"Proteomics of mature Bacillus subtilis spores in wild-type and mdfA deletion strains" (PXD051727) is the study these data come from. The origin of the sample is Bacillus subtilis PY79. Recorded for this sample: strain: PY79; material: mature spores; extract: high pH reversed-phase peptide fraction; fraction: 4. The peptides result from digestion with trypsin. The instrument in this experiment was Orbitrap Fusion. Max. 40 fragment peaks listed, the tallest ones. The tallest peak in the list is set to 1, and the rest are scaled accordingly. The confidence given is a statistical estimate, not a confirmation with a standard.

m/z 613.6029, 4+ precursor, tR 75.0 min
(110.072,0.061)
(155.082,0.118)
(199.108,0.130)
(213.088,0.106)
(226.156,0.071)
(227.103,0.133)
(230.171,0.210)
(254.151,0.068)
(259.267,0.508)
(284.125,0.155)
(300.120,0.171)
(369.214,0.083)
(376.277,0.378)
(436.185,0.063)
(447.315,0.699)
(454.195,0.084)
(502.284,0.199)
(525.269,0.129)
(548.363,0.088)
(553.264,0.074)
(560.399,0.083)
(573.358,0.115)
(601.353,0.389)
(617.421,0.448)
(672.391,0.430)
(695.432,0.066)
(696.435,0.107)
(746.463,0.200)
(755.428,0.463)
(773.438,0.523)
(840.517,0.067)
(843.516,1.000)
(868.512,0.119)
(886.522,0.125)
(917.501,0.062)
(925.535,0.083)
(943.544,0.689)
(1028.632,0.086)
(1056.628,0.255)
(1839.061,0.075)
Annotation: 376.277 -> y1+ | 447.315 -> y2+ | 560.399 -> y3+ | 617.421 -> y4+ | 746.463 -> y5+ | 843.516 -> y6+ | 502.284 -> b4+ | 601.353 -> b5+ | 672.391 -> b6+ | 773.438 -> b7+ | 886.522 -> b8+ | 943.544 -> b9+ | 1056.628 -> b10+ | 755.428 -> b7-H2O+ | 868.512 -> b8-H2O+ | 925.535 -> b9-H2O+ | 573.358 -> a5+ | 1028.632 -> a10+ | 155.082 -> int. PG | 199.108 -> int. PE-CO | 213.088 -> int. PD | 227.103 -> int. PE | 254.151 -> int. PGV | 284.125 -> int. PEG | 300.120 -> int. PDS | 454.195 -> int. PDSPG | 553.264 -> int. PDSPGV | 230.171 -> cleaved tag
Proposed peptide: [+229.1629]-AGSGVATLGLPDSPGVPEGIAK[+229.1629]
Posterior probability: 99%
Monoisotopic mass: 2450.3786 Da
Precursor error: +1.6 ppm
Intensity explained: 85%
Cleavages seen: 13 of 21
Protein: Glutamate-1-semialdehyde 2,1-aminomutase (hemL, P30949)
Protein positions: 156-177